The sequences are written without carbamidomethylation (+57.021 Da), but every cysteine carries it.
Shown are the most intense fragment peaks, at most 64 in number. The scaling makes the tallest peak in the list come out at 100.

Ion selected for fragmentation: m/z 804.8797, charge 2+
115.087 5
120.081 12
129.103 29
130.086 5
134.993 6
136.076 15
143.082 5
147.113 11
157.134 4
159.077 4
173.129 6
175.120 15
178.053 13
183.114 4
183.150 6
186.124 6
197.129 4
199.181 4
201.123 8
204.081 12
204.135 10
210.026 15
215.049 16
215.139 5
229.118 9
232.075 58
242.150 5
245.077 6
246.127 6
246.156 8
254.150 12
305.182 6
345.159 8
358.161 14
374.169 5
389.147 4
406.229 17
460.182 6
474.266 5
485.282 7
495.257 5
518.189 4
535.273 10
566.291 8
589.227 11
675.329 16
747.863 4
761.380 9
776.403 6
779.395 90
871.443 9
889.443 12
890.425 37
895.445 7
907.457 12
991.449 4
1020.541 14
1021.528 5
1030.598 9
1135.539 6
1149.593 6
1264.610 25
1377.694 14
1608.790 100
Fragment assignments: 120.081 [immonium F], 129.103 [y1-H2O], 130.086 [y1-NH3], 147.113 [y1], 159.077 [int(TG)], 186.124 [y2-H2O], 201.123 [int(ID-CO)], 204.081 [a2], 204.135 [y2], 229.118 [int(ID)], 232.075 [b2], 242.150 [int(IQ)], 245.077 [int(DE)], 305.182 [y3], 345.159 [b3], 358.161 [int(IDE)], 374.169 [int(PFE)], 389.147 [int(CID)], 406.229 [y4], 460.182 [b4], 518.189 [int(CIDE)], 535.273 [y5], 566.291 [y10-H2O++], 589.227 [b5], 761.380 [y7-H2O], 779.395 [y7], 889.443 [y8-H2O], 890.425 [y8-NH3], 907.457 [y8], 1020.541 [y9], 1149.593 [y10], 1264.610 [y11], 1377.694 [y12]
Sequences that fit:
* ACIDEIQPFETTGK [0.99]
Formula: C69H109N17O25S
Mass error: -3.3 ppm
Explained intensity: 59%
Backbone bonds with an ion: 11 of 13
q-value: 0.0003
From protein: UBX domain-containing protein 2 (UBX2, Q04228)
Location: 417-430
Order not shown by the fragments: A1-C2, P8-F9

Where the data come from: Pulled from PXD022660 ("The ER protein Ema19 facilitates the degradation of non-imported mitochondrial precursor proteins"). The study covers Chlamydomonas reinhardtii and Saccharomyces cerevisiae. Experimental condition: material: cell lysate; medium: full medium with 2% glucose; extract: GFP-Trap co-immunoprecipitation, on-bead tryptic digest. Enzyme: trypsin. Acquired on Q Exactive HF. Note that fragments of known charge are reported as if singly charged.